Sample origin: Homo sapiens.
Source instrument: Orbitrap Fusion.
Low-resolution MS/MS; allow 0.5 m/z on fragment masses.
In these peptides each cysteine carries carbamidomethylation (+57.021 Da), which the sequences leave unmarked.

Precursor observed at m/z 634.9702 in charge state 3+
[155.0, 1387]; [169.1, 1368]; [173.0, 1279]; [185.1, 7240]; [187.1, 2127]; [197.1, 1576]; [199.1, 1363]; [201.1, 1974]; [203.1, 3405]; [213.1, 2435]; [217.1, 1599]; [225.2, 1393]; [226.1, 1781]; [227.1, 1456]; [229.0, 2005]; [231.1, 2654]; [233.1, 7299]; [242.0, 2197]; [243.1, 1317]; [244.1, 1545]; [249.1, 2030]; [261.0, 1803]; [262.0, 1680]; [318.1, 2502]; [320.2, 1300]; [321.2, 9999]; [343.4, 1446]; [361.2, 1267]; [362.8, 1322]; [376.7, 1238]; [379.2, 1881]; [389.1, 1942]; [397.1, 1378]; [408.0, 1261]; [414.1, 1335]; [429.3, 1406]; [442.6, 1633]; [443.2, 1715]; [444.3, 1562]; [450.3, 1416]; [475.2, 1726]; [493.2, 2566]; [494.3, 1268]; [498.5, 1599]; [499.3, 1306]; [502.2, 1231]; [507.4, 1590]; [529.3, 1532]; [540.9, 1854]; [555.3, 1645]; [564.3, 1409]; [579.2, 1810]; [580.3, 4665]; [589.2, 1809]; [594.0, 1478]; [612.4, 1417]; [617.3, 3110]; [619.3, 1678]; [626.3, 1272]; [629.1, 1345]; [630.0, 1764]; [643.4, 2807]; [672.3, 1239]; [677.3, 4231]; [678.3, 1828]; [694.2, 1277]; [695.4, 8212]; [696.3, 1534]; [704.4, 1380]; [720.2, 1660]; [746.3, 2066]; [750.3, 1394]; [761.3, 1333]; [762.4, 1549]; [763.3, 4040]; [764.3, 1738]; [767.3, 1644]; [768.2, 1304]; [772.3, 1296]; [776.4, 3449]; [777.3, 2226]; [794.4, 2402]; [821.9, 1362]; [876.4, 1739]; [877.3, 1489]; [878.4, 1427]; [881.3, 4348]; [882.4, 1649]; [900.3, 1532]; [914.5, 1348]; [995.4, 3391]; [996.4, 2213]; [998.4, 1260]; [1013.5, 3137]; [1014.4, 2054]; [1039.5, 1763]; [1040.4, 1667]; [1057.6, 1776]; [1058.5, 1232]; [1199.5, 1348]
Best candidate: PYGALDSGFNSVDSGDK[+8.0142]R[+10.0083]
Reliability: 0.99
Lower-ranked matches: none
Calculated monoisotopic mass: 1901.8874 Da | Explained intensity: 40% | Bonds covered: 15 of 17 | Source protein: DISP complex protein LRCH3 (LRCH3, Q96II8) | Residues: 305-322 | Observed mass: 1901.889 Da | Stretches of unproven order: P1-Y2, G15-D16
Peak annotations:
* 185.1 = y1
* 321.2 = y2
* 493.2 = y4
* 580.3 = y5
* 695.4 = y6
* 794.4 = y7
* 881.3 = y8
* 995.4 = y9
* 498.5 = y9++
* 1199.5 = y11
* 821.9 = y16++
* 261.0 = b2
* 318.1 = b3
* 389.1 = b4
* 502.2 = b5
* 617.3 = b6
* 704.4 = b7
* 761.3 = b8
* 555.3 = b11++
* 677.3 = y6-H2O
* 233.1 = a2
* 589.2 = a6
* 678.3 = y6-H2O iso1
* 696.3 = y6 iso1
* 882.4 = y8 iso1
* 996.4 = y9 iso1